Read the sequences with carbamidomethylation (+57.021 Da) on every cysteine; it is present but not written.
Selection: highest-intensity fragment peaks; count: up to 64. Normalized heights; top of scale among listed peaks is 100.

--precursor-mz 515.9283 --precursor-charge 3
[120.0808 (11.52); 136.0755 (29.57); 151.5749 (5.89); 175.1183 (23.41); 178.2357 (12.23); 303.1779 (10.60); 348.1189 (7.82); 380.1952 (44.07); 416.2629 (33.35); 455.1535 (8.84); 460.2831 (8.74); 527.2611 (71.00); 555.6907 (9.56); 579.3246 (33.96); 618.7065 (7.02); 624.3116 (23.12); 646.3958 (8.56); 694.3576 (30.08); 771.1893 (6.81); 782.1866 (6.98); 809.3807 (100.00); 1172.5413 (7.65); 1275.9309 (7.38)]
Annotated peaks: 175.1183 y1; 303.1779 y2; 416.2629 y3; 579.3246 y4; 694.3576 y5; 809.3807 y6; 380.1952 b3; 527.2611 b4; 624.3116 b5; 120.0808 imm F; 136.0755 imm Y
Candidates, best first:
1. EHLFPIDDYLQR, probability 99%
Chemical formula: C71H104N18O21 | Calculated mass: 1544.7623 Da | Mass error: +0.5 ppm | Bond coverage: 9 of 11 | Source protein: G2/mitotic-specific cyclin-B3 isoform X1 (LOC113493085, A0A7E5VEH9) | Residues: 265-276 | Organism: Trichoplusia ni | Precursor neutral mass: 1544.763 Da | Order taken from the database: E1-L3

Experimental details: Species listed for the study: Spodoptera frugiperda and Trichoplusia ni. Conditions of this sample: strain: High Five; material: cells; extract: tryptic peptides, high pH reversed-phase prefractionated; method: MaxQuant Andromeda peak list, HCD FTMS. Digestion enzyme: trypsin. Peaks come from MaxQuant's processed lists, in which most multiply charged fragments are given as 1+.